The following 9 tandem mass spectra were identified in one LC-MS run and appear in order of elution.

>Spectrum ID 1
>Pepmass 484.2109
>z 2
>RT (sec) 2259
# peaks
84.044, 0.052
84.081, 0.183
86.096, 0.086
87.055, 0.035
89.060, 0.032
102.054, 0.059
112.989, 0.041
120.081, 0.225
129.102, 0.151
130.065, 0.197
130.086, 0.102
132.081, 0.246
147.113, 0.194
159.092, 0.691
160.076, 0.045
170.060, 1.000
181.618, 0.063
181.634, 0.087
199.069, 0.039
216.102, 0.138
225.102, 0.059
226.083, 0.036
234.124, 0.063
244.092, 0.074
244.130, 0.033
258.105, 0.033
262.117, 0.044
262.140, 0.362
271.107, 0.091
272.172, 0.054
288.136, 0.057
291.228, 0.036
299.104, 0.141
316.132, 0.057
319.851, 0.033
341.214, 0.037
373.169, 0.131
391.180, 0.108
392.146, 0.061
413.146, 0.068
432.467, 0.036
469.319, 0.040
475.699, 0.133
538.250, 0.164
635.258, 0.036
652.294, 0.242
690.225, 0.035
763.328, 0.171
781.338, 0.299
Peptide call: WENFEDK
Chance of being right: 99%
Chemical formula: C44H58N10O15
Share of listed intensity explained: 59%
Order not fixed by the main ion series: none
Assignments: 84.044 [immonium E-H2O], 84.081 [immonium K-NH3], 87.055 [immonium N], 102.054 [immonium E], 120.081 [immonium F], 129.102 [y1-H2O], 130.086 [y1-NH3], 147.113 [y1], 159.092 [immonium W], 226.083 [int. EN-H2O], 234.124 [int. NF-CO], 244.092 [int. EN], 244.130 [y2-H2O], 262.117 [int. NF], 262.140 [y2], 288.136 [a2], 316.132 [b2], 373.169 [y3-H2O], 391.180 [y3], 392.146 [int. FED], 413.146 [b3-NH3], 475.699 [precursor-NH3 2+], 538.250 [y4], 652.294 [y5], 763.328 [y6-H2O], 781.338 [y6]

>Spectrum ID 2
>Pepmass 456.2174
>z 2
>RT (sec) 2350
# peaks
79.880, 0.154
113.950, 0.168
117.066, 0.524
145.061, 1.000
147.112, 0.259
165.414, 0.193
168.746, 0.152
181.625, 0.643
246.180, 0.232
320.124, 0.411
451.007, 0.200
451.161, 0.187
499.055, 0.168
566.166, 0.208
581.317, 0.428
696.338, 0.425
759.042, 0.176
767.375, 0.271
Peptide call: SGADGFMVK
Chance of being right: 99%
Chemical formula: C39H62N10O13S
Share of listed intensity explained: 64%
Order not fixed by the main ion series: S1-G2, G5-M7
Assignments: 117.066 [a2], 145.061 [b2], 147.112 [y1], 246.180 [y2], 320.124 [int. DGF], 451.161 [int. DGFM], 581.317 [y5], 696.338 [y6], 767.375 [y7]

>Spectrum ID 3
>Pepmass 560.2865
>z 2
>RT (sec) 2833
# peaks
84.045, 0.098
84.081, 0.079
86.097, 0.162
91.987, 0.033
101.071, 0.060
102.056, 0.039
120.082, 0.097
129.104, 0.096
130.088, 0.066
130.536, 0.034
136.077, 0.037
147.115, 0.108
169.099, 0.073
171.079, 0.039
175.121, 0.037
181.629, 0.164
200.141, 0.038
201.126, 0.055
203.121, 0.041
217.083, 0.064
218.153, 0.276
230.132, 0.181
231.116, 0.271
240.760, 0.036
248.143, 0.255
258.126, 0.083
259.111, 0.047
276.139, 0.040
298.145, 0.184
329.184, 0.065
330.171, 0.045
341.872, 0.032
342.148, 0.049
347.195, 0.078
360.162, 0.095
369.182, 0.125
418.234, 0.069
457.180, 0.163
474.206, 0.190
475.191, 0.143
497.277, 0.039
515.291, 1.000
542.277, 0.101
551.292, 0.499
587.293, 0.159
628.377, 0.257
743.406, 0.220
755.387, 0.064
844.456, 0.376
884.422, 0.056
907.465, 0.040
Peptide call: QFTDIPAEAK
Chance of being right: 99%
Chemical formula: C50H78N12O17
Share of listed intensity explained: 81%
Order not fixed by the main ion series: Q1-F2
Assignments: 84.045 [immonium E-H2O], 84.081 [immonium K-NH3], 86.097 [immonium L/I], 101.071 [a1], 102.056 [immonium E], 120.082 [immonium F], 129.104 [y1-H2O], 130.088 [y1-NH3], 147.115 [y1], 169.099 [int. PA], 200.141 [y2-H2O], 201.126 [y2-NH3], 217.083 [int. TD], 218.153 [y2], 248.143 [a2], 258.126 [b2-H2O], 259.111 [b2-NH3], 276.139 [b2], 298.145 [int. PAE], 329.184 [y3-H2O], 330.171 [y3-NH3], 347.195 [y3], 360.162 [b3-NH3], 369.182 [int. PAEA], 418.234 [y4], 474.206 [b4-H2O], 475.191 [b4-NH3], 497.277 [y5-H2O], 515.291 [y5], 551.292 [precursor-H2O 2+], 587.293 [b5-H2O], 628.377 [y6], 743.406 [y7], 755.387 [b7-H2O], 844.456 [y8], 884.422 [b8-H2O]

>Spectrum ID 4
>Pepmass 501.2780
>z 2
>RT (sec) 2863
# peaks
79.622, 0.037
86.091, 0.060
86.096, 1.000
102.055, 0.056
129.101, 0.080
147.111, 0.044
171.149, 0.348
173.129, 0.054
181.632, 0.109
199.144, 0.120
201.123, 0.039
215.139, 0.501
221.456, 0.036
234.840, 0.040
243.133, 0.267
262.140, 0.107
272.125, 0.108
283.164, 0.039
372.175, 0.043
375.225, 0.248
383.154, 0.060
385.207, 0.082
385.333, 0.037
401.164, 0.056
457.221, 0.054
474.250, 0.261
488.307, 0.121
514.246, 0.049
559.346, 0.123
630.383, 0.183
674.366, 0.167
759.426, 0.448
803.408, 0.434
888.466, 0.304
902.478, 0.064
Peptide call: IEEAAILDK
Chance of being right: 95%
Chemical formula: C44H76N10O16
Share of listed intensity explained: 66%
Order not fixed by the main ion series: none
Assignments: 86.096 [immonium L/I], 102.055 [immonium E], 129.101 [y1-H2O], 147.111 [y1], 215.139 [a2], 243.133 [b2], 262.140 [y2], 272.125 [int. EAA], 372.175 [b3], 375.225 [y3], 385.207 [int. EAAI], 401.164 [int. EEAA], 488.307 [y4], 514.246 [b5], 559.346 [y5], 630.383 [y6], 759.426 [y7], 888.466 [y8]

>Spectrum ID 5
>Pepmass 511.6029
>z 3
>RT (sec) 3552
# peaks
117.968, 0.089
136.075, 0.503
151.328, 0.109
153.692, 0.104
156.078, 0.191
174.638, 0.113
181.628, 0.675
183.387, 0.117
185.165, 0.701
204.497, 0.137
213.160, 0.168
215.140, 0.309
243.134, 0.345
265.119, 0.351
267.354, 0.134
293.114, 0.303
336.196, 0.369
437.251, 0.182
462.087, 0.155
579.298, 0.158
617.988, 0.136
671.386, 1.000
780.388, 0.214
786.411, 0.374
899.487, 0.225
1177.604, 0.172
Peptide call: LVYEELDPEAAKR
Chance of being right: 90%
Chemical formula: C68H109N17O23
Share of listed intensity explained: 66%
Order not fixed by the main ion series: L1-V2, P8-R13
Assignments: 136.075 [immonium Y], 185.165 [a2], 213.160 [b2], 215.140 [int. EL-CO], 243.134 [int. EL], 265.119 [int. YE-CO], 293.114 [int. YE], 336.196 [y6 2+], 579.298 [y10 2+], 671.386 [y6], 786.411 [y7], 899.487 [y8]

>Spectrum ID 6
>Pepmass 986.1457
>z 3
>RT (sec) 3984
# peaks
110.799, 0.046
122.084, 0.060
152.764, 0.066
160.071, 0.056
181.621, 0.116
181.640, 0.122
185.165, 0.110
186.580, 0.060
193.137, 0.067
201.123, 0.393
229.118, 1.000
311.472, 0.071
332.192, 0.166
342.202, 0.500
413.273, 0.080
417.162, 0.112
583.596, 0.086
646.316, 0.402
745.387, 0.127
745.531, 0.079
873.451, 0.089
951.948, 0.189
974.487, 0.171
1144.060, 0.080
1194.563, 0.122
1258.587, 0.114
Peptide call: VELVTEGEVVHGQQEQGYTQVGGAENAK
Chance of being right: 90%
Chemical formula: C125H198N36O47
Share of listed intensity explained: 71%
Order not fixed by the main ion series: V1-E2, T5-Q16, G17-Y18, G22-E25, N26-K28
Assignments: 201.123 [a2], 229.118 [b2], 332.192 [y3], 342.202 [b3], 417.162 [int. TEGE], 646.316 [y7], 745.387 [y8], 873.451 [y9], 974.487 [y10], 1194.563 [y12], 1258.587 [y24 2+]

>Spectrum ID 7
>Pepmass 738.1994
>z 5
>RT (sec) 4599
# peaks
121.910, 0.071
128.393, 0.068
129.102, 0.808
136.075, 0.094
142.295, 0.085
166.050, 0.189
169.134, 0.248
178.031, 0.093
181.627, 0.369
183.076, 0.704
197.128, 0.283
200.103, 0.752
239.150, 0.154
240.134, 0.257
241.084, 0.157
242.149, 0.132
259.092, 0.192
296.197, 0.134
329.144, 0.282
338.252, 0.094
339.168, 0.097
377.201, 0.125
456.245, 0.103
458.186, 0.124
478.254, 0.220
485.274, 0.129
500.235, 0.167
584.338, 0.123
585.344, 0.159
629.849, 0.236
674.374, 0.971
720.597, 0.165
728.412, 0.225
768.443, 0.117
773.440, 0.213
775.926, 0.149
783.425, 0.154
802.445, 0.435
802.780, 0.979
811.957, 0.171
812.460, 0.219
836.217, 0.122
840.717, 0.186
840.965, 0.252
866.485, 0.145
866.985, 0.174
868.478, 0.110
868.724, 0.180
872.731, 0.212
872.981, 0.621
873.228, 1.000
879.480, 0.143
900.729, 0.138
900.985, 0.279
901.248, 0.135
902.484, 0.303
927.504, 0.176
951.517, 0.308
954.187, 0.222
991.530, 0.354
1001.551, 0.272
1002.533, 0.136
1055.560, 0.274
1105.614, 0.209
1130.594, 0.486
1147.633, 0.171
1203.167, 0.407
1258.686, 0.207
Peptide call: AQEEIQKPTASVPVVKEETPAPVKEVEVPVTTEK
Chance of being right: 90%
Chemical formula: C163H272N40O56
Share of listed intensity explained: 52%
Order not fixed by the main ion series: A1-Q2, I5-K7, P8-V12, P13-V15, E17-T19, P20-V23, P29-V30, T32-K34
Assignments: 129.102 [y1-H2O], 183.076 [b2-NH3], 200.103 [b2], 296.197 [int. VPV], 329.144 [b3], 377.201 [y3], 456.245 [int. PTASV], 458.186 [b4], 478.254 [y4], 500.235 [int. QEEI], 629.849 [y11 2+], 674.374 [y6], 773.440 [y7], 802.445 [y22 3+], 802.780 [y22 3+ M+1], 811.957 [y15 2+], 812.460 [y15 2+ M+1], 902.484 [y8], 954.187 [y27 3+], 991.530 [y18 2+], 1001.551 [y9], 1055.560 [y19 2+], 1130.594 [y10], 1203.167 [y22 2+], 1258.686 [y11]

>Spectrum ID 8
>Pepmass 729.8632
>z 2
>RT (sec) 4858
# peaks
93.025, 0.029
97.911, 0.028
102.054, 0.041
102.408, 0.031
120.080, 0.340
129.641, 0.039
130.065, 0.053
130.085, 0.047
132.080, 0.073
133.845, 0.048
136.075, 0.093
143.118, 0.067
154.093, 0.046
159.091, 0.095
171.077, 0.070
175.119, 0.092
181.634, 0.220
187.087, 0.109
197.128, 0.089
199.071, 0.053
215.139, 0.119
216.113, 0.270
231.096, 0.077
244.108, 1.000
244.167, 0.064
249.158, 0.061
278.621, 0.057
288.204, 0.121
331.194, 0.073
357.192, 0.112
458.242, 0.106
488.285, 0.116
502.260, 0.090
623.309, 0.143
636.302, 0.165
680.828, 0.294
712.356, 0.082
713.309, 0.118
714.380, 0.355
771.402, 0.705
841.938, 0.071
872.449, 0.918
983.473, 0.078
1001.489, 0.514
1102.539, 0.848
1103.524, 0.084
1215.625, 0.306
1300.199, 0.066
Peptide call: GWLTETGPEAELR
Chance of being right: 99%
Chemical formula: C64H99N17O22
Share of listed intensity explained: 69%
Order not fixed by the main ion series: G1-W2, P8-E9, A10-E11
Assignments: 102.054 [immonium E], 159.091 [immonium W], 175.119 [y1], 197.128 [int. LT-H2O], 215.139 [int. LT], 216.113 [a2], 231.096 [int. TE], 244.108 [b2], 288.204 [y2], 357.192 [b3], 458.242 [b4], 488.285 [y4], 714.380 [y6], 771.402 [y7], 872.449 [y8], 983.473 [y9-H2O], 1001.489 [y9], 1102.539 [y10], 1215.625 [y11]

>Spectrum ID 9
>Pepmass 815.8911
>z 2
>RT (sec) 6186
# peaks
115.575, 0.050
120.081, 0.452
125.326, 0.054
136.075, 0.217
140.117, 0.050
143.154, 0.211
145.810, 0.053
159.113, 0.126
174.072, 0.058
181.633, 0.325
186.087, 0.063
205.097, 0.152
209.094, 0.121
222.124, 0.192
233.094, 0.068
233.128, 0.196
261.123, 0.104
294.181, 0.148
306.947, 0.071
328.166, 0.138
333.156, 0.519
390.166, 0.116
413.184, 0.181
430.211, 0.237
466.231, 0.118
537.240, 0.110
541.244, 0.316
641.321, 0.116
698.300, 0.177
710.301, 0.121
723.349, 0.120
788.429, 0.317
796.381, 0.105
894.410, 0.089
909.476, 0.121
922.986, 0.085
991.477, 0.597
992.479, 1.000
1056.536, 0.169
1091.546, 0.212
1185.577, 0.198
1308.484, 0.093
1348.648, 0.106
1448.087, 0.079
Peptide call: (-17.03)-QPFGQVPAIEDGDFK
Chance of being right: 99%
Chemical formula: C75H107N17O24
Share of listed intensity explained: 36%
Order not fixed by the main ion series: Q1-P2, F3-G4, P7-I9, E10-D11, G12-D13, F14-K15
Assignments: 120.081 [immonium F], 209.094 [b2], 294.181 [y2], 328.166 [a3], 333.156 [int. FGQ], 413.184 [b4], 430.211 [int. PFGQ], 466.231 [y4], 541.244 [b5], 710.301 [y6], 991.477 [y9]

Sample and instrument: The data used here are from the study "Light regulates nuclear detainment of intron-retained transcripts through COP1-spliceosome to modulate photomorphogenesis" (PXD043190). Sample organism: Arabidopsis thaliana. Digestion was done with trypsin. Recorded with HCD fragmentation (instrument: Orbitrap Fusion).